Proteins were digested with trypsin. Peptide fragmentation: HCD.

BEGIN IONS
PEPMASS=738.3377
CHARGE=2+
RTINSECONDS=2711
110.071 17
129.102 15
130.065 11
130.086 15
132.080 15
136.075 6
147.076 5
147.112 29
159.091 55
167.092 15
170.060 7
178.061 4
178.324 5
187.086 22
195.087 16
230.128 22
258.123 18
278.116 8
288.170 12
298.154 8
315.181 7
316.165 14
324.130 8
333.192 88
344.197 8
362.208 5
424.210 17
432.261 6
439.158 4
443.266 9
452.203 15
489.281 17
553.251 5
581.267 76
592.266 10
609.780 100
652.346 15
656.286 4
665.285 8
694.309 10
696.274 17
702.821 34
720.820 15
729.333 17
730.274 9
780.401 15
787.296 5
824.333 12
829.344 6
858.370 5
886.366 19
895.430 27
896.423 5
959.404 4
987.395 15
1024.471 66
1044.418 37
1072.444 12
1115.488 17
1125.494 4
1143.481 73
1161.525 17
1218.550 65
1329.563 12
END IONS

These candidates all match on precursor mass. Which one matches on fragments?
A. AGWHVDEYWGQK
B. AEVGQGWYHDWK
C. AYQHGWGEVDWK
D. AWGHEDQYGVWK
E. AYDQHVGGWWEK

Best fit: D
Ion types: b and y; matched: 8 for A, 6 for B, 6 for C, 22 for D and 4 for E.

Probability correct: 99%
Labelled peaks: 609.780 (y10^2+), 333.192 (y2), 581.267 (y9^2+), 1143.481 (b10), 1024.471 (y8), 1218.550 (y10), 159.091 (imm(W)), 1044.418 (b9), 702.821 (y11^2+), 147.112 (y1), 895.430 (y7), 230.128 (a2), 258.123 (b2), 1161.525 (y9), 424.210 (a4), 110.071 (imm(H)), 1115.488 (a10), 729.333 (p-18^2+), 489.281 (y4), 696.274 (b6), 195.087 (int(GH)), 452.203 (b4), 780.401 (y6), 130.086 (y1-17), 167.092 (int(GH-28)), 129.102 (y1-18), 652.346 (y5), 987.395 (b8), 316.165 (y2-17), 824.333 (b7), 1329.563 (b11), 694.309 (y11-17^2+), 324.130 (int(GHE)), 665.285 (b11^2+), 315.181 (y2-18), 432.261 (y3), 136.075 (imm(Y)), 959.404 (a8), 439.158 (int(GHED)), 656.286 (b11-18^2+)